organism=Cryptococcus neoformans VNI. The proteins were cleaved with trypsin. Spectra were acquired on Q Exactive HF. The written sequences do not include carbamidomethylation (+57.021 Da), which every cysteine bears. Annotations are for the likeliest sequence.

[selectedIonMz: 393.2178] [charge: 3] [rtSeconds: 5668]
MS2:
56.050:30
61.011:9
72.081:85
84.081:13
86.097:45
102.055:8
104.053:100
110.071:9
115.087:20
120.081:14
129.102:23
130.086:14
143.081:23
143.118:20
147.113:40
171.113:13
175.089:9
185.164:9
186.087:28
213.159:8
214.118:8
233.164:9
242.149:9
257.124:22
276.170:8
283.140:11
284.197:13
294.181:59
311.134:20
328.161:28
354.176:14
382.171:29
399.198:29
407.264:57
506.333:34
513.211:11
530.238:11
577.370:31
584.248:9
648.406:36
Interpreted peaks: [(72.081, "imm V"), (84.081, "imm K-NH3"), (86.097, "imm L/I"), (104.053, "imm M"), (115.087, "int AA-CO"), (120.081, "imm F"), (129.102, "y1-H2O"), (130.086, "y1-NH3"), (143.081, "int AA"), (143.118, "int AV-CO"), (147.113, "y1"), (171.113, "int AV"), (185.164, "int VL-CO"), (186.087, "b2"), (213.159, "int VL"), (214.118, "int AAA"), (242.149, "int AAV"), (257.124, "b3"), (276.170, "y2-H2O"), (284.197, "int AVL"), (294.181, "y2"), (311.134, "b4-NH3"), (328.161, "b4"), (382.171, "b5-NH3"), (399.198, "b5"), (407.264, "y3"), (506.333, "y4"), (513.211, "b6-NH3"), (530.238, "b6"), (577.370, "y5"), (584.248, "b7-NH3"), (648.406, "y6")]
Proposed peptide: ANAAAMAAVLFK 99%
Mass error: -0.8 ppm | Matched intensity: 90% | Taxon: Cryptococcus neoformans | Measured neutral mass: 1176.632 Da